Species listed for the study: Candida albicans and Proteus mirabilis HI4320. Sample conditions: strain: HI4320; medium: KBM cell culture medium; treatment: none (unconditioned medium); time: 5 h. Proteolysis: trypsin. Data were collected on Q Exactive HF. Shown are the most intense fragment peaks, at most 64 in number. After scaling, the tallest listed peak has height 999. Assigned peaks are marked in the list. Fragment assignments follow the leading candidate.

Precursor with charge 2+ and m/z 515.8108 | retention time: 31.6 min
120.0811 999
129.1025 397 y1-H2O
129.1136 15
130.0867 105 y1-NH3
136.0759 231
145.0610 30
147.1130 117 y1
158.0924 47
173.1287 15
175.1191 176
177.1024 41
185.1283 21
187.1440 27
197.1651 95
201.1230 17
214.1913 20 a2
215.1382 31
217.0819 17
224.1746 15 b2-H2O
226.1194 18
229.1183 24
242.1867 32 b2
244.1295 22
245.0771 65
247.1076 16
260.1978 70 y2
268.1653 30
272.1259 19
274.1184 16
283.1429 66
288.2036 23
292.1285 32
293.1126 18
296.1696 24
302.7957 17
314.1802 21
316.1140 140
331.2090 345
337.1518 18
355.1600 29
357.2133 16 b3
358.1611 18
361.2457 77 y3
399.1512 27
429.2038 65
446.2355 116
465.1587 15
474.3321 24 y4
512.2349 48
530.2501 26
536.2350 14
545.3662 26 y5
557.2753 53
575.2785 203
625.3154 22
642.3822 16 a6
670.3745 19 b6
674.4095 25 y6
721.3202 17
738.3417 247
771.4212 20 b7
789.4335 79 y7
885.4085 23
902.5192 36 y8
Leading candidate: KIDEALTLK
Conf.: 90%
PTMs: none | Molecular formula: C46H83N11O15 | Theoretical neutral mass: 1029.6070 Da | Precursor mass error: +0.0 ppm | Bond coverage: 8 of 8 | From protein: Ribosome-recycling factor (frr, B4F2D0) | Residues whose order the peaks leave open: none
Another precursor seems to contribute: SGFYEDGVR [z=2] - b2 145.0610, y1 175.1191, b3 292.1285, y3 331.2090, y4 446.2355, y5 575.2785, y6 738.3417, y7 885.4085